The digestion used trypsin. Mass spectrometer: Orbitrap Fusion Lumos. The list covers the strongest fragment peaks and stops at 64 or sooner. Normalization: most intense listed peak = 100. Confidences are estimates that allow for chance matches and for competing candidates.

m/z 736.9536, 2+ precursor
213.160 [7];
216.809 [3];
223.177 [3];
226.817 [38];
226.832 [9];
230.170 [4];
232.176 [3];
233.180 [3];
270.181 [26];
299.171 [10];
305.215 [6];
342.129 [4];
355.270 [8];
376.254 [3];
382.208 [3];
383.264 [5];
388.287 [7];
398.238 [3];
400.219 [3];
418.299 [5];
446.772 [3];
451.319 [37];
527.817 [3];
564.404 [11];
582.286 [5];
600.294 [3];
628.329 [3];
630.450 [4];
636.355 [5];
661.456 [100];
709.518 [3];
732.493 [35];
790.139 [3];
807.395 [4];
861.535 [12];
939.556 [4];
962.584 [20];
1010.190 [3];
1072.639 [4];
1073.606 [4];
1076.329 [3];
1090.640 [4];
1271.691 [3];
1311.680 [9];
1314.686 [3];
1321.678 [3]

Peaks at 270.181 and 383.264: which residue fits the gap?
A gap of 113.083 fits leucine or isoleucine (L/I), residue mass 113.084.

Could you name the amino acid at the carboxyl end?
K, lysine.

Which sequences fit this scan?
IVGLQTEAPLK[TMTpro]
Posterior probability: 99%

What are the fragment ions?
b2 at 213.160, b3 at 270.181, int(GLQ) at 299.171, whole tag at 305.215, a4 at 355.270, b4 at 383.264, int(VGLQ) at 398.238, int(GLQT) at 400.219, y1 at 451.319, y2 at 564.404, y3 at 661.456, y4 at 732.493, y5 at 861.535, y6 at 962.584, y7-H2O at 1072.639, y7-NH3 at 1073.606, y7 at 1090.640

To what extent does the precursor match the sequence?
The m/z should be 736.9540 in theory, so the error is -0.6 ppm.